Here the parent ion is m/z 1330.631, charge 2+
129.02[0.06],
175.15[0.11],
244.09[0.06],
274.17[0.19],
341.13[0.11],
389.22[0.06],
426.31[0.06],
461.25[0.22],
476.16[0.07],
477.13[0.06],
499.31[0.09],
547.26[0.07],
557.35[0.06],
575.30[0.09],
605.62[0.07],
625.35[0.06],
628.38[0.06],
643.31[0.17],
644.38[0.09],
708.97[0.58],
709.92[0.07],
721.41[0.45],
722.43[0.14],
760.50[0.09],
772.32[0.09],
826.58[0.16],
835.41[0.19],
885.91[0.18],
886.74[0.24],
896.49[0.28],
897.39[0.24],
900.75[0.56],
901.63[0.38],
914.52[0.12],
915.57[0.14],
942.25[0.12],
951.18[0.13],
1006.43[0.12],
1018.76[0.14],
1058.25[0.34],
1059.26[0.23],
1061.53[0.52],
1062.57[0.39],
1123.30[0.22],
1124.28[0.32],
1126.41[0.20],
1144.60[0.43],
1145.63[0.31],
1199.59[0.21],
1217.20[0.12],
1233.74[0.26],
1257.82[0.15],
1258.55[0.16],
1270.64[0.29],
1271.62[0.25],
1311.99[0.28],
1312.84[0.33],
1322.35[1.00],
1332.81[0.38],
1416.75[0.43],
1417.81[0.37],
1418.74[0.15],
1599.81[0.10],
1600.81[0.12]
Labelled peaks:
- y4, 461.25
- y6 +PY, 721.41
- y7 +N, 835.41
- y9 +PE, 1061.53
- b5, 499.31
- b7 +GS, 643.31
- b14, 1270.64
- b17 +SEL, 1599.81
- b25 2+, 1257.82
- y1-H2O, 129.02
- b7-H2O, 625.35
- b7 13C, 644.38
- y9 13C, 1062.57
- b14 13C, 1271.62
- b17 13C, 1600.81
Likeliest peptide: GGNNRGSPGALSSDSELPENPYSQVK (prob. 0.90)
Molecular formula: C110H174N34O43 | Calculated mass: 2659.2474 Da | Order not shown by the fragments: G1-R5, G6-S7, P8-D14, S15-L17, P18-E19, P21-Y22, S23-V25

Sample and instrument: Sample from Mus musculus. Experimental condition: strain: TX1072 female embryonic stem cell line or derived clone; material: embryonic stem cell nuclear extract; extract: anti-FLAG immunoprecipitation, on-bead digest. The enzyme used for digestion was trypsin. Instrument: Orbitrap Fusion, HCD. MS2 resolution: low (0.5 m/z tolerance).